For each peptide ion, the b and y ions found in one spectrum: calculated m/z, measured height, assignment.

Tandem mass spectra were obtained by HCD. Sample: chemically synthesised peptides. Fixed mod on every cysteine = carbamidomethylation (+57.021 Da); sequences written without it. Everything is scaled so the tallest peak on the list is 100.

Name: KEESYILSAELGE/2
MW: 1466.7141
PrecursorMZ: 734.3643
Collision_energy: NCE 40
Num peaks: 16
148.060 71 y(1)
205.082 100 y(2)
258.145 14 b(2)
318.166 20 y(3)
375.687 2 b(6)^2
387.187 14 b(3)
432.229 2 b(7)^2
447.209 4 y(4)
474.219 8 b(4)
475.745 2 b(8)^2
637.283 34 b(5)
750.367 48 b(6)
863.451 15 b(7)
950.483 7 b(8)
1021.520 8 b(9)
1150.563 9 b(10)

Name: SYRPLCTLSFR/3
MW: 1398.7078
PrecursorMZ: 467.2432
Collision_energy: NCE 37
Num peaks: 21
175.119 55 y(1)
204.106 6 b(3)^2
251.103 6 b(2)
309.174 3 b(5)^2
322.187 17 y(2)
389.189 6 b(6)^2
392.195 14 y(6)^2
407.204 46 b(3)
409.219 100 y(3)
497.263 3 y(8)^2
504.257 6 b(4)
522.303 49 y(4)
575.313 17 y(9)^2
617.341 43 b(5)
623.351 50 y(5)
656.845 6 y(10)^2
777.371 9 b(6)
783.382 13 y(6)
878.419 6 b(7)
896.466 3 y(7)
993.519 5 y(8)

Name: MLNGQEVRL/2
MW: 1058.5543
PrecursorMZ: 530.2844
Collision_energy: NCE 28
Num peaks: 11
132.102 10 y(1)
245.132 21 b(2)
288.203 6 y(2)
359.175 5 b(3)
387.271 7 y(3)
464.764 5 y(8)^2
516.314 8 y(4)
644.373 6 y(5)
701.394 29 y(6)
815.437 100 y(7)
928.521 15 y(8)

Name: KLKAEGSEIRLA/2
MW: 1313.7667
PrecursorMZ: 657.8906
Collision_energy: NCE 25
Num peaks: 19
242.186 17 b(2)
359.240 3 y(3)
370.281 17 b(3)
441.318 8 b(4)
472.324 19 y(4)
537.301 100 y(10)^2
556.825 16 b(10)^2
570.361 15 b(5)
593.843 38 y(11)^2
601.367 2 y(5)
613.367 14 b(11)^2
688.399 5 y(6)
745.420 38 y(7)
843.457 15 b(8)
874.463 31 y(8)
945.500 61 y(9)
956.541 2 b(9)
1073.595 27 y(10)
1186.679 10 y(11)

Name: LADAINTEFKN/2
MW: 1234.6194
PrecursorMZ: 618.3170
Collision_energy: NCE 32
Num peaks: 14
133.061 22 y(1)
185.128 75 b(2)
261.156 39 y(2)
300.155 100 b(3)
371.193 63 b(4)
408.224 44 y(3)
484.277 6 b(5)
537.267 14 y(4)
638.314 35 y(5)
752.357 86 y(6)
865.441 43 y(7)
936.479 35 y(8)
1051.505 97 y(9)
1122.543 40 y(10)

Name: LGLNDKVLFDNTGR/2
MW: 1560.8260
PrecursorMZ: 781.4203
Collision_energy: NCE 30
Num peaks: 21
171.113 5 b(2)
175.119 3 y(1)
232.140 5 y(2)
284.197 3 b(3)
333.188 4 y(3)
447.231 21 y(4)
562.258 28 y(5)
582.804 5 y(10)^2
639.826 10 y(11)^2
641.362 20 b(6)
696.367 11 y(12)^2
709.326 65 y(6)
724.878 21 y(13)^2
740.430 27 b(7)
822.410 100 y(7)
853.514 14 b(8)
921.479 62 y(8)
1000.583 5 b(9)
1115.609 3 b(10)
1164.601 3 y(10)
1278.644 14 y(11)

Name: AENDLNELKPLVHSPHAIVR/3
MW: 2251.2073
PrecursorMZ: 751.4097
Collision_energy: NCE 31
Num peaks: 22
175.119 26 y(1)
201.087 50 b(2)
298.187 18 y(5)^2
315.130 14 b(3)
346.714 17 y(6)^2
430.157 38 b(4)
458.309 7 y(4)
458.759 18 y(8)^2
564.835 7 y(10)^2
595.367 9 y(5)
613.362 66 y(11)^2
677.409 43 y(12)^2
692.420 100 y(6)
733.951 9 y(13)^2
779.452 58 y(7)
798.473 7 y(14)^2
855.494 28 y(15)^2
912.036 14 y(16)^2
916.511 41 y(8)
969.550 7 y(17)^2
1026.571 16 y(18)^2
1225.716 54 y(11)

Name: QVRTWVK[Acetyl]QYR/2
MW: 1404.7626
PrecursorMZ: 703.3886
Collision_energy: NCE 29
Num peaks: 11
175.119 100 y(1)
228.134 20 b(2)
338.182 16 y(2)
466.241 26 y(3)
636.346 31 y(4)
735.415 25 y(5)
770.431 25 b(6)
921.494 21 y(6)
940.536 54 b(7)
1022.542 64 y(7)
1068.595 20 b(8)

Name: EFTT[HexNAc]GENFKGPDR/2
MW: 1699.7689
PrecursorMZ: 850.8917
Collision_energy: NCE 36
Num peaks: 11
175.119 52 y(1)
277.118 27 b(2)
378.166 9 b(3)
387.199 14 y(3)
444.220 100 y(4)
572.315 33 y(5)
719.383 22 y(6)
833.426 55 y(7)
962.469 14 y(8)
1019.490 75 y(9)
1323.618 19 y(10)